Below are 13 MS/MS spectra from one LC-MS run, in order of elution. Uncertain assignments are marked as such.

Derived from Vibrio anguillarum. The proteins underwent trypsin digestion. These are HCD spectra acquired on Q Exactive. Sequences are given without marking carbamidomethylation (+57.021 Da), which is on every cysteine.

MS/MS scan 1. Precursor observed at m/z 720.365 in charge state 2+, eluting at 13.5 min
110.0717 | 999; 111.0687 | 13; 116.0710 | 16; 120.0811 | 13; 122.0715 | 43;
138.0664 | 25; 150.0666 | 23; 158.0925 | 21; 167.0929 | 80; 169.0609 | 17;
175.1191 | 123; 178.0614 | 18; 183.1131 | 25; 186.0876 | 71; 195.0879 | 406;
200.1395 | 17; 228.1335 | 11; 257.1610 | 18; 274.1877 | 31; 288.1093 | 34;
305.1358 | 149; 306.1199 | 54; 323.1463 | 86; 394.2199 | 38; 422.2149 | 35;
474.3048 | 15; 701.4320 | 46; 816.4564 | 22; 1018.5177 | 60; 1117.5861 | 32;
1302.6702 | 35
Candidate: HGQVSDDNITVVR
Probability: 0.99
Annotated peaks:
| m/z | ion |
|---|---|
| 110.07 | H immonium |
| 195.09 | b2 |
| 305.14 | b3-H2O |
| 175.12 | y1 |
| 323.15 | b3 |
| 167.09 | a2 |
| 186.09 | int. GQ |
| 1018.52 | y9 |
| 306.12 | b3-NH3 |
| 701.43 | y6 |
| 394.22 | a4 |
| 1302.67 | y12 |
| 422.21 | b4 |
| 1117.59 | y10 |
| 274.19 | y2 |
| 816.46 | y7 |
| 158.09 | y1-NH3 |
| 257.16 | y2-NH3 |
| 200.14 | int. QV-CO |
| 474.30 | y4 |
| 228.13 | int. QV |

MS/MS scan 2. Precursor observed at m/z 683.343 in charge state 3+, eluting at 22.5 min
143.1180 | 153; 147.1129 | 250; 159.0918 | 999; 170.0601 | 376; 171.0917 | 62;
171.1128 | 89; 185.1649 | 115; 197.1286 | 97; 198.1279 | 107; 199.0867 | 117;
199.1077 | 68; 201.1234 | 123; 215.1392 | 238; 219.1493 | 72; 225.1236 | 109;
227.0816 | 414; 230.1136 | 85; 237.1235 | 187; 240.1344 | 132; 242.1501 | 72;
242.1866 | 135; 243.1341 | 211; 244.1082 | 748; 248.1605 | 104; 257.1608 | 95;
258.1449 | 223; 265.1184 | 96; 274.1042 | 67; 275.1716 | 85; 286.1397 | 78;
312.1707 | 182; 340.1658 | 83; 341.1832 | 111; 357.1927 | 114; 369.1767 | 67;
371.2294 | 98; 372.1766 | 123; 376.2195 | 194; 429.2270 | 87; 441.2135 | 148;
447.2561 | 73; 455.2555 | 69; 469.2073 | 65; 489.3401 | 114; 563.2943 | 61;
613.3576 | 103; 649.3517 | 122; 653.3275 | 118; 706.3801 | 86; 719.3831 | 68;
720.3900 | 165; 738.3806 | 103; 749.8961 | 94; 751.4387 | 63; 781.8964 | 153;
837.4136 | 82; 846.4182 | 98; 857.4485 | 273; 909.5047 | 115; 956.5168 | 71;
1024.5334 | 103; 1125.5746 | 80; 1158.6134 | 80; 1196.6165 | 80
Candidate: WGIESGLM[+15.9949]TTVHATTATQK
Probability: 0.99
Annotated peaks:
| m/z | ion |
|---|---|
| 159.09 | W immonium |
| 244.11 | b2 |
| 857.45 | y8 |
| 147.11 | y1 |
| 215.14 | int. IE-CO |
| 258.14 | y2-NH3 |
| 243.13 | int. IE |
| 376.22 | y3 |
| 720.39 | y7 |
| 143.12 | int. GI-CO |
| 781.90 | y15++ |
| 201.12 | int. TV |
| 649.35 | y6 |
| 653.33 | y12++ |
| 357.19 | b3 |
| 225.12 | int. IE-H2O |
| 738.38 | y14++ |
| 846.42 | y16++ |
| 257.16 | y2-H2O |
| 749.90 | y15-CH4SO++ |
| 171.11 | int. GI |
| 429.23 | y8++ |
| 706.38 | y14-CH4SO++ |
| 230.11 | int. TQ |
| 275.17 | y2 |
| 837.41 | y16-H2O++ |
| 1158.61 | y11 |
| 447.26 | y4 |
| 956.52 | y9 |
| 274.10 | int. ESG |
Looks chimeric with: LKELEIQATDGTFDKLTK, charge 3, m/z 684.04; its peaks: b2 242.19, y2 248.16, b3 371.23, y4 489.34, b5 613.36, y6 751.44, y8 909.50, y9 1024.53, y10 1125.57, y11 1196.62

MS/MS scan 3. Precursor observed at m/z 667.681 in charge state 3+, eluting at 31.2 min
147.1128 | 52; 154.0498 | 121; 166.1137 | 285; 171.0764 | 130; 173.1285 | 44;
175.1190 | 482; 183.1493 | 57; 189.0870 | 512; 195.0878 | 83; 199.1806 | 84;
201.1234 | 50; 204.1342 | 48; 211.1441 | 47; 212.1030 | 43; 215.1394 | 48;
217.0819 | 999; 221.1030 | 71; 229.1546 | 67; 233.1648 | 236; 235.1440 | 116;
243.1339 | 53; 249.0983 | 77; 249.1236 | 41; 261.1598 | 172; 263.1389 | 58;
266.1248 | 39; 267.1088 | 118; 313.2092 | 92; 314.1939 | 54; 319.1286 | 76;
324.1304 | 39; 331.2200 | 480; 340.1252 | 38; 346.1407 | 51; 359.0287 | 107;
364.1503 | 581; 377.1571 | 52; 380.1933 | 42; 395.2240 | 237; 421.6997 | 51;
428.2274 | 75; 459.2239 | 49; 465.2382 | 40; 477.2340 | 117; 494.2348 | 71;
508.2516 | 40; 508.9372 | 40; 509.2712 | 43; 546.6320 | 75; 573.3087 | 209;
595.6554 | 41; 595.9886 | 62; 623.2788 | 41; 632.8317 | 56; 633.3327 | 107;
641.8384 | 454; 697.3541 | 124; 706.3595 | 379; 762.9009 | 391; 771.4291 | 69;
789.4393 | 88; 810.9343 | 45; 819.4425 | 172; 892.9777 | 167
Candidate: SEFLLEHGAIDMIVDRR
Probability: 0.35
Not ruled out: SEFLIEHGAIDMIVDRR, probability 0.30; SEFLLEHGALDMIVDRR, probability 0.30
Annotated peaks under the best match:
| m/z | ion |
|---|---|
| 217.08 | b2 |
| 364.15 | b3 |
| 189.09 | a2 |
| 175.12 | y1 |
| 331.22 | y2 |
| 641.84 | y11++ |
| 762.90 | y13++ |
| 706.36 | y12++ |
| 166.11 | y2++ |
| 395.22 | y6++ |
| 233.16 | int. FL-CO |
| 573.31 | y10++ |
| 261.16 | int. FL |
| 819.44 | y14++ |
| 892.98 | y15++ |
| 697.35 | y12-H2O++ |
| 267.11 | int. EH |
| 477.23 | b4 |
| 313.21 | y2-H2O |
| 789.44 | y6 |
| 195.09 | int. HG |
| 249.10 | int. EH-H2O |
| 546.63 | y14+++ |
| 771.43 | y6-H2O |
| 595.99 | y15+++ iso1 |
| 632.83 | y11-H2O++ |
| 314.19 | y2-NH3 |
| 243.13 | int. LE |
| 346.14 | b3-H2O |
| 459.22 | b4-H2O |
| 215.14 | int. LE-CO |
| 810.93 | y14-NH3++ |
| 380.19 | int. LEH |
| 595.66 | y15+++ |
| 324.13 | int. EHG |
| 266.12 | int. HGA |

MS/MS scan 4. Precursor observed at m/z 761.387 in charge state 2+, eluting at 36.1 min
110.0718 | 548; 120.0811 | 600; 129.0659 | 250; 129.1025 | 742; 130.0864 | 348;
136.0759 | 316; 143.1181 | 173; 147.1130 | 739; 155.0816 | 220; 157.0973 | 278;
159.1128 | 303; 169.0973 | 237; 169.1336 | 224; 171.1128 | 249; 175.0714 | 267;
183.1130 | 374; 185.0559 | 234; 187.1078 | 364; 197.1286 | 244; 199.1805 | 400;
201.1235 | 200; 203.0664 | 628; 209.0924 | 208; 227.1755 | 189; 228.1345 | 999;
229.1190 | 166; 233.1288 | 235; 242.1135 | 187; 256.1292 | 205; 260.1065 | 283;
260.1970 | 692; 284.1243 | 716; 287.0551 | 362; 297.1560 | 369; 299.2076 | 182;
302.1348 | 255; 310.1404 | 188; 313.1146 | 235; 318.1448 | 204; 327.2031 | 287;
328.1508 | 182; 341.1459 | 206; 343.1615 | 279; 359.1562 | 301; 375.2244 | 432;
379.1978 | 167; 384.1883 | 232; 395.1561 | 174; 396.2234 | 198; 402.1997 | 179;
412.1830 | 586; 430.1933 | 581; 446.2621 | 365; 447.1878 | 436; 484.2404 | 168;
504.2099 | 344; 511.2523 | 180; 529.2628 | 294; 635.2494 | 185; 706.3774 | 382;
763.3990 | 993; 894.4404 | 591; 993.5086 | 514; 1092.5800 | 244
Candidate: DSVGAVVMGPYADLK
Probability: 0.99
Annotated peaks:
| m/z | ion |
|---|---|
| 228.13 | int. VGA |
| 763.40 | y7 |
| 129.10 | y1-H2O |
| 147.11 | y1 |
| 284.12 | b3-H2O |
| 260.20 | y2 |
| 203.07 | b2 |
| 894.44 | y8 |
| 412.18 | b5-H2O |
| 430.19 | b5 |
| 993.51 | y9 |
| 447.19 | int. PYAD |
| 375.22 | y3 |
| 706.38 | y6 |
| 446.26 | y4 |
| 187.11 | int. SV |
| 130.09 | y1-NH3 |
| 136.08 | Y immonium |
| 159.11 | int. SV-CO |
| 359.16 | b4 |
| 529.26 | b6 |
| 327.20 | int. VGAV |
| 157.10 | int. VG |
| 175.07 | a2 |
| 302.13 | b3 |
| 129.07 | int. GA |
| 171.11 | int. AV |
| 1092.58 | y10 |
| 169.10 | int. SV-H2O |
| 185.06 | b2-H2O |
| 155.08 | int. GP |
| 341.15 | b4-H2O |
| 318.14 | int. GPY |
| 201.12 | int. DL-CO |
| 511.25 | b6-H2O |
| 402.20 | a5 |
| 143.12 | int. AV-CO |
| 229.12 | int. DL |

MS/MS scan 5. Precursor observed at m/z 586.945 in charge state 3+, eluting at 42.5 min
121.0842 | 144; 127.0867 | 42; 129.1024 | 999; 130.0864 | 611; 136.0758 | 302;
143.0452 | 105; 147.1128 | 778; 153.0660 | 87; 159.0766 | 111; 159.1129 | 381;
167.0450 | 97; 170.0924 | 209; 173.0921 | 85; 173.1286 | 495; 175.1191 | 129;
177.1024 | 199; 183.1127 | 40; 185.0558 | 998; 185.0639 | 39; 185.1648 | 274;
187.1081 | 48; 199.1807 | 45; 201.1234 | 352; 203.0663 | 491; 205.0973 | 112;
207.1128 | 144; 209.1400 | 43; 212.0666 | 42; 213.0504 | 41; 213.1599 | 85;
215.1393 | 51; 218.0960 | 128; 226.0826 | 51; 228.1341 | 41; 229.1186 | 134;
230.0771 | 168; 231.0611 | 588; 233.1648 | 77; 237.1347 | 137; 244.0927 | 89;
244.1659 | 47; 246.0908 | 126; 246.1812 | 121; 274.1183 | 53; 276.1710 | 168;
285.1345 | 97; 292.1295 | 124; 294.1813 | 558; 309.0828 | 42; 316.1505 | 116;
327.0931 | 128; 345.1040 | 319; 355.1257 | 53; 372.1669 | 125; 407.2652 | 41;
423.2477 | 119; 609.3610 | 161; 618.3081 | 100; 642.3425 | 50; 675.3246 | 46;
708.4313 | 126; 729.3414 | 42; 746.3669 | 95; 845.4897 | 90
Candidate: DDNMGFSFHVTTIFK
Probability: 0.99
Annotated peaks:
| m/z | ion |
|---|---|
| 129.10 | y1-H2O |
| 147.11 | y1 |
| 130.09 | y1-NH3 |
| 231.06 | b2 |
| 294.18 | y2 |
| 203.07 | a2 |
| 345.10 | b3 |
| 276.17 | y2-H2O |
| 609.36 | y5 |
| 327.09 | b3-H2O |
| 708.43 | y6 |
| 372.17 | int. SFH |
| 292.13 | int. GFS |
| 423.25 | y7++ |
| 845.49 | y7 |
| 274.12 | int. GFS-H2O |
| 642.34 | y11++ |
| 213.05 | b2-H2O |
| 407.27 | y3 |

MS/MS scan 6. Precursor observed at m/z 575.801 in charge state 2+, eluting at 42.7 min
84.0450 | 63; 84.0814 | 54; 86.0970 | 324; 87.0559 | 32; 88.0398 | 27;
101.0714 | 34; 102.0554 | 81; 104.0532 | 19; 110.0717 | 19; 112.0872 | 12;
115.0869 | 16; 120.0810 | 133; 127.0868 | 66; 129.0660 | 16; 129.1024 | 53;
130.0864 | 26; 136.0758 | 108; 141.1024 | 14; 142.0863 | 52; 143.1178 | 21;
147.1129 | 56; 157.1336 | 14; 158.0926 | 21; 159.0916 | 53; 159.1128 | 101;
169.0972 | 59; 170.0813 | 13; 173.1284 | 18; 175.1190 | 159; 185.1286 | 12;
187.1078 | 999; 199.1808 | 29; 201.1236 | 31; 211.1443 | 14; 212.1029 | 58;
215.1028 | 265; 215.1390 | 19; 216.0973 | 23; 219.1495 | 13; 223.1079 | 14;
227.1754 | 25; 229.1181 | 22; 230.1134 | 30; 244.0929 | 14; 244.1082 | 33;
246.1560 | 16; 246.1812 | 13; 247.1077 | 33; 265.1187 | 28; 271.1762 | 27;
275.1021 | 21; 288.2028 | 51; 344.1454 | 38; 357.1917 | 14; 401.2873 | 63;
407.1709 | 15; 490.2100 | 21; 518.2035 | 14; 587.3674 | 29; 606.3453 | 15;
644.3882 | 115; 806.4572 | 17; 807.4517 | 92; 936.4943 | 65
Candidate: DVEYGWLLR
Probability: 0.99
Annotated peaks:
| m/z | ion |
|---|---|
| 187.11 | a2 |
| 86.10 | L/I immonium |
| 215.10 | b2 |
| 175.12 | y1 |
| 644.39 | y5 |
| 136.08 | Y immonium |
| 807.45 | y6 |
| 102.06 | E immonium |
| 936.49 | y7 |
| 401.29 | y3 |
| 84.05 | E-H2O immonium |
| 159.09 | W immonium |
| 288.20 | y2 |
| 344.15 | b3 |
| 244.11 | int. GW |
| 201.12 | int. VE-CO |
| 199.18 | int. LL-CO |
| 587.37 | y4 |
| 271.18 | y2-NH3 |
| 88.04 | a1 |
| 227.18 | int. LL |
| 229.12 | int. VE |
| 158.09 | y1-NH3 |
| 407.17 | int. YGW |
| 357.19 | int. GWL |
| 112.09 | R-NH3 immonium |

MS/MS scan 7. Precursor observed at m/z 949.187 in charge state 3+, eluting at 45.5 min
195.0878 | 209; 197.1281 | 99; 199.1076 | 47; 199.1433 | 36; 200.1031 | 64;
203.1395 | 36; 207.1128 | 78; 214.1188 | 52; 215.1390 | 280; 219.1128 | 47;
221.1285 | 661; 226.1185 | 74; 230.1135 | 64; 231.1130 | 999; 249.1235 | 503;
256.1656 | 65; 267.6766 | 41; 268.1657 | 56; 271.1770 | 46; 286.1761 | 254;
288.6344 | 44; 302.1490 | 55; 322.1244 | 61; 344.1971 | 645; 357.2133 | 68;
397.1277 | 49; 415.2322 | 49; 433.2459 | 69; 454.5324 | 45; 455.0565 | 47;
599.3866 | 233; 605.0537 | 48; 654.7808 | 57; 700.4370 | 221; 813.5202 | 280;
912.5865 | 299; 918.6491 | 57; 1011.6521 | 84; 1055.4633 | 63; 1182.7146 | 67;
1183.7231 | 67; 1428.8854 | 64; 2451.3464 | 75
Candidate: FTIAASFGNVHGVYQAGNVVLTPTILR
Probability: 0.90
Annotated peaks:
| m/z | ion |
|---|---|
| 231.11 | b2-H2O |
| 221.13 | a2 |
| 344.20 | b3-H2O |
| 249.12 | b2 |
| 912.59 | y8 |
| 215.14 | int. TI |
| 813.52 | y7 |
| 286.18 | int. TIA |
| 599.39 | y5 |
| 700.44 | y6 |
| 195.09 | int. HG |
| 197.13 | int. TI-H2O |
| 1011.65 | y9 |
| 433.25 | b4 |
| 357.21 | int. TIAA |
| 1183.72 | y11 iso1 |
| 1182.71 | y11 |
| 256.17 | int. IAA |
| 200.10 | int. QA |
| 230.11 | int. AAS |
| 268.17 | int. TIA-H2O |
| 214.12 | int. NV |
| 415.23 | b4-H2O |
| 199.11 | int. TP |
| 271.18 | y2-NH3 |
| 199.14 | int. VV |

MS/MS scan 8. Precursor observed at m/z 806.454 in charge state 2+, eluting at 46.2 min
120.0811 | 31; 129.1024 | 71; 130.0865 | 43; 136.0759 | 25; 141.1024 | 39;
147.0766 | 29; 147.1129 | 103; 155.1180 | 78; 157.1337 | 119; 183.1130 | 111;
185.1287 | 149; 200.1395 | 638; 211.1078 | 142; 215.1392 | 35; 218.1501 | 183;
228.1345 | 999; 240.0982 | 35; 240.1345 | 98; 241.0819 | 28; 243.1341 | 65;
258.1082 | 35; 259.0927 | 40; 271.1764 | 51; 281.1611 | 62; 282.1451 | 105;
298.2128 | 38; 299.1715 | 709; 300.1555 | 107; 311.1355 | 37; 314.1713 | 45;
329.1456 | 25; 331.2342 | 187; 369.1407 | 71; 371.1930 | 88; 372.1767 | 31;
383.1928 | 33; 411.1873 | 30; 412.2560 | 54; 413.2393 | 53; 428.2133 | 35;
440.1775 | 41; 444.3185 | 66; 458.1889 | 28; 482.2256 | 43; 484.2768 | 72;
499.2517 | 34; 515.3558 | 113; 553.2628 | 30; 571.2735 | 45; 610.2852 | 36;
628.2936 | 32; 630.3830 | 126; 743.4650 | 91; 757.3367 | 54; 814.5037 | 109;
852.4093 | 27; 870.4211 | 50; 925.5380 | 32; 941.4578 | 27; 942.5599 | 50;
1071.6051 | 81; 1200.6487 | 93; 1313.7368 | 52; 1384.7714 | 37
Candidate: NLALEEQAIDAIIAK
Probability: 0.99
Annotated peaks:
| m/z | ion |
|---|---|
| 228.13 | b2 |
| 299.17 | b3 |
| 200.14 | a2 |
| 331.23 | y3 |
| 218.15 | y2 |
| 185.13 | int. LA |
| 211.11 | b2-NH3 |
| 630.38 | y6 |
| 157.13 | int. LA-CO |
| 515.36 | y5 |
| 814.50 | y8 |
| 300.16 | int. AID |
| 282.15 | b3-NH3 |
| 147.11 | y1 |
| 1200.65 | y11 |
| 743.47 | y7 |
| 371.19 | int. AIDA |
| 1071.61 | y10 |
| 129.10 | y1-H2O |
| 444.32 | y4 |
| 243.13 | int. LE |
| 281.16 | b3-H2O |
| 412.26 | b4 |
| 413.24 | int. IDAI |
| 1313.74 | y12 |
| 271.18 | a3 |
| 942.56 | y9 |
| 314.17 | int. ALE |
| 130.09 | y1-NH3 |
| 259.09 | int. EE |
| 298.21 | int. LAL |
| 1384.77 | y13 |
| 311.14 | int. EQA-H2O |
| 240.10 | int. EQ-H2O |
| 428.21 | int. QAID |
| 215.14 | int. LE-CO |
| 258.11 | int. EQ |
| 925.54 | y9-NH3 |
| 372.18 | int. LEE |
| 458.19 | int. EEQA |
| 241.08 | int. EE-H2O |
| 852.41 | b8-NH3 |
| 329.15 | int. EQA |

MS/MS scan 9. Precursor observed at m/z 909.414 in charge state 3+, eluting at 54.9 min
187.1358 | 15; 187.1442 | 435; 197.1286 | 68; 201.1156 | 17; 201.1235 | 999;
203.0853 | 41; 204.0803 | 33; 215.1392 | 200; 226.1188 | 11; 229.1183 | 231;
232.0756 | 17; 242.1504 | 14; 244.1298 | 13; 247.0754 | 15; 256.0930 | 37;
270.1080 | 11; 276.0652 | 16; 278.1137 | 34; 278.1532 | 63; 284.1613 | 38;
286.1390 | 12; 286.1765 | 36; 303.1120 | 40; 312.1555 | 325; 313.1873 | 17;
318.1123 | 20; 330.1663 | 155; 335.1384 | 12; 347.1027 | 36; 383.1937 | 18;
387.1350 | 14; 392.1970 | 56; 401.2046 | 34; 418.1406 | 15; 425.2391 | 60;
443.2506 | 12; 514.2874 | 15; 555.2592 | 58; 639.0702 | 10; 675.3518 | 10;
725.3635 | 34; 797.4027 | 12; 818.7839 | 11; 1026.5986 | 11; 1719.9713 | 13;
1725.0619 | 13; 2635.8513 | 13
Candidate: DITLAMDCAASEFFDKDAGIYNMK
Probability: 0.90
Annotated peaks:
| m/z | ion |
|---|---|
| 201.12 | a2 |
| 187.14 | int. IT-CO |
| 312.16 | b3-H2O |
| 229.12 | b2 |
| 215.14 | int. IT |
| 330.17 | b3 |
| 197.13 | int. IT-H2O |
| 278.15 | y2 |
| 425.24 | b4-H2O |
| 555.26 | y4 |
| 392.20 | y3 |
| 203.09 | int. AM |
| 303.11 | int. CAA |
| 347.10 | int. DCA |
| 286.18 | int. TLA |
| 725.36 | y6 |
| 278.11 | int. YN |
| 204.08 | int. CA-CO |
| 318.11 | int. AMD |
| 232.08 | int. CA |
| 276.07 | int. DC |
| 418.14 | int. DCAA |
| 247.08 | int. MD |
| 514.29 | b5 |
| 242.15 | int. AGI |
| 244.13 | int. DK |
| 443.25 | b4 |

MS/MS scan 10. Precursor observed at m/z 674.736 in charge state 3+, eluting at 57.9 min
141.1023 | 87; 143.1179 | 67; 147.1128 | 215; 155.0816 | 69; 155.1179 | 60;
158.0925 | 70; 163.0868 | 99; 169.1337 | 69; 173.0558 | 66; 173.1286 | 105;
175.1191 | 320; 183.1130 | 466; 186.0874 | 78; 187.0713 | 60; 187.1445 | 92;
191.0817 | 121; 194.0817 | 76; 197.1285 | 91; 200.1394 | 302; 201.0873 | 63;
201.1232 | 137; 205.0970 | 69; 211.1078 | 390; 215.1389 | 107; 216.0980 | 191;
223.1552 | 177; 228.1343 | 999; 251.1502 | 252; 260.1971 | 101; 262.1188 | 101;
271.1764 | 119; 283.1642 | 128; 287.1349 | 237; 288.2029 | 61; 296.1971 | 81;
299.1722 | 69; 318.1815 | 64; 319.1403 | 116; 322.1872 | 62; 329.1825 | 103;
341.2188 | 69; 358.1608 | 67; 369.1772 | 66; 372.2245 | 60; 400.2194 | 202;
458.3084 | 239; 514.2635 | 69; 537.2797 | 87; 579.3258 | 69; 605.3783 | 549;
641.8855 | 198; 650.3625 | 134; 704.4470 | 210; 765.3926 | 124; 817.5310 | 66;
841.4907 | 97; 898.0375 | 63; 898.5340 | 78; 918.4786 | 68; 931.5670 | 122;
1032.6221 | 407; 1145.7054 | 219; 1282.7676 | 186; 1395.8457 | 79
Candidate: LNLTNAIHITNLVFGILR
Probability: 0.99
Annotated peaks:
| m/z | ion |
|---|---|
| 228.13 | b2 |
| 605.38 | y5 |
| 1032.62 | y9 |
| 211.11 | b2-NH3 |
| 175.12 | y1 |
| 200.14 | a2 |
| 251.15 | int. IH |
| 458.31 | y4 |
| 287.13 | int. TNA |
| 1145.71 | y10 |
| 704.45 | y6 |
| 400.22 | int. LTNA |
| 641.89 | y11++ |
| 216.10 | int. TN |
| 1282.77 | y11 |
| 223.16 | int. IH-CO |
| 931.57 | y8 |
| 271.18 | y2-NH3 |
| 215.14 | int. LT |
| 329.18 | int. NLT |
| 841.49 | y15++ |
| 187.14 | int. LT-CO |
| 197.13 | int. LT-H2O |
| 1395.85 | y12 |
| 186.09 | int. NA |
| 898.53 | y16++ iso1 |
| 158.09 | y1-NH3 |
| 299.17 | int. NAI |
| 341.22 | b3 |
| 205.10 | int. FG |
| 817.53 | y7 |
| 318.18 | int. FGI |
| 898.04 | y16++ |
| 322.19 | int. AIH |
| 288.20 | y2 |

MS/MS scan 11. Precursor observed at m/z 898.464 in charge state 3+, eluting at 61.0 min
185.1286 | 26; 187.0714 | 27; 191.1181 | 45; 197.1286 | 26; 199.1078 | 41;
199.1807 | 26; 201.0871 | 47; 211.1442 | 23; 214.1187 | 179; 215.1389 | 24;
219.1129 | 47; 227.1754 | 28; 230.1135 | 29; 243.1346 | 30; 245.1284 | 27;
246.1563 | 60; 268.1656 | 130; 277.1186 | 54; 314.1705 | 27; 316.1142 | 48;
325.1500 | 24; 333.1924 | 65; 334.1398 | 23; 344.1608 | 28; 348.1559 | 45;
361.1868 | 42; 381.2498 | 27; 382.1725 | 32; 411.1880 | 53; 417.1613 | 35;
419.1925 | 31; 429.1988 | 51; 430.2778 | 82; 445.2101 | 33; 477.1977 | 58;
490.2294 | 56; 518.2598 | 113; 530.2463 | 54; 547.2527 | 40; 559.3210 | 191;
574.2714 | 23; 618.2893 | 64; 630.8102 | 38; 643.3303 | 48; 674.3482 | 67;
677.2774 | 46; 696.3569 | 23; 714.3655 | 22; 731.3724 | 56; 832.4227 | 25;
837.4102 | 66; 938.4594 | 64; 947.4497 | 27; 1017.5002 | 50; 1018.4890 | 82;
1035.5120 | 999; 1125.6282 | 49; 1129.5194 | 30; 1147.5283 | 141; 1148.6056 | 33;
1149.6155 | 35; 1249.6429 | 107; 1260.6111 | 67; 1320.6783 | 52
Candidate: AAAFEGALTDAELLATLPTYDEAIAR
Probability: 0.99
Annotated peaks:
| m/z | ion |
|---|---|
| 1035.51 | y9 |
| 559.32 | y5 |
| 214.12 | b3 |
| 1147.53 | b12 |
| 518.26 | y9++ |
| 1249.64 | y11 |
| 430.28 | y4 |
| 1018.49 | b11 |
| 1260.61 | b13 |
| 674.35 | y6 |
| 837.41 | y7 |
| 333.19 | a4 |
| 618.29 | b7 |
| 938.46 | y8 |
| 246.16 | y2 |
| 477.20 | int. PTYD |
| 731.37 | b8 |
| 490.23 | b5 |
| 277.12 | int. FE |
| 1320.68 | y12 |
| 429.20 | int. DAEL |
| 1017.50 | y9-H2O |
| 316.11 | int. DAE |
| 201.09 | int. AE |
| 219.11 | int. AF |
| 677.28 | int. PTYDEA |
| 191.12 | int. AF-CO |
| 348.16 | int. AFE |
| 361.19 | b4 |
| 199.11 | int. PT |
| 547.25 | b6 |
| 1149.62 | y10 iso1 |
| 417.16 | int. TDAE |
| 1148.61 | y10 |
| 419.19 | int. AAFE |
| 1129.52 | b12-H2O |
| 243.13 | int. EL |
| 227.18 | int. LL |
| 947.45 | b10 |
| 187.07 | int. EG |
| 314.17 | int. AEL |
| 185.13 | int. AL |
| 199.18 | int. LL-CO |
| 197.13 | int. LT-H2O |
| 832.42 | b9 |
| 215.14 | int. LT |
| 334.14 | int. FEG |
| 211.14 | int. LP |

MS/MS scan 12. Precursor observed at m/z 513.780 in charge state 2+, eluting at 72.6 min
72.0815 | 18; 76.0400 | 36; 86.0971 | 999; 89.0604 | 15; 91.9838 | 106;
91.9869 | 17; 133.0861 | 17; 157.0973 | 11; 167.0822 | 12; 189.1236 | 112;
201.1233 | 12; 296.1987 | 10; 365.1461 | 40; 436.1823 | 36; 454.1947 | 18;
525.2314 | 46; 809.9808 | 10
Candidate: [-17.0265]-QSPSAALSLLG
Probability: 0.90
Annotated peaks:
| m/z | ion |
|---|---|
| 86.10 | L/I immonium |
| 189.12 | y2 |
| 525.23 | b6 |
| 365.15 | b4-H2O |
| 436.18 | b5-H2O |
| 76.04 | y1 |
| 454.19 | b5 |
| 201.12 | int. LS |

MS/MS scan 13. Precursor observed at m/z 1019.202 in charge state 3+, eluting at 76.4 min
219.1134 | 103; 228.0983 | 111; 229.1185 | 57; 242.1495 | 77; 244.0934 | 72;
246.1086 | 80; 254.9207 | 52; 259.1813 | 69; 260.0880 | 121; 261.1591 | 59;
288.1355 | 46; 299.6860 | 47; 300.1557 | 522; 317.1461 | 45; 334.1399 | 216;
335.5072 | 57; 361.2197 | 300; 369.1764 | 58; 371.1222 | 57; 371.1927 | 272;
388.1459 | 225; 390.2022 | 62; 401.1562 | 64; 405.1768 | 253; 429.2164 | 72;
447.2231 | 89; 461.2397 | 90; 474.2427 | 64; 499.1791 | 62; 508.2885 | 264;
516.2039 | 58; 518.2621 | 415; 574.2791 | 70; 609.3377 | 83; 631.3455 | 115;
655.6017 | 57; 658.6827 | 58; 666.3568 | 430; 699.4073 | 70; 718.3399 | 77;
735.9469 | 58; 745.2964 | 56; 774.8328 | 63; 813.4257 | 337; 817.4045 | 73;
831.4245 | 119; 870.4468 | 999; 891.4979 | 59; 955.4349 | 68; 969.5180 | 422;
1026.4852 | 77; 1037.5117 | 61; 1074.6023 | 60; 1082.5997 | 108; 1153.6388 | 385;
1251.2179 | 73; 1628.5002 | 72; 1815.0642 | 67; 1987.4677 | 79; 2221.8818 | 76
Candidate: ALDAFIEAVSGTLQSGDQVALVGFGTFSVR
Probability: 0.90
Annotated peaks:
| m/z | ion |
|---|---|
| 870.45 | y8 |
| 300.16 | b3 |
| 666.36 | y6 |
| 969.52 | y9 |
| 518.26 | b5 |
| 1153.64 | y11 |
| 813.43 | y7 |
| 361.22 | y3 |
| 371.19 | b4 |
| 508.29 | y4 |
| 388.15 | int. QSGD |
| 334.14 | int. DAF |
| 260.09 | int. SGD |
| 831.42 | b8 |
| 631.35 | b6 |
| 228.10 | int. SGT-H2O |
| 1082.60 | y10 |
| 219.11 | int. AF |
| 461.24 | int. AFIE |
| 447.22 | int. LDAF |
| 609.34 | y5 |
| 246.11 | int. SGT |
| 242.15 | int. LQ |
| 244.09 | int. DQ |
| 390.20 | int. FIE |
| 261.16 | int. FI |
| 229.12 | int. LD |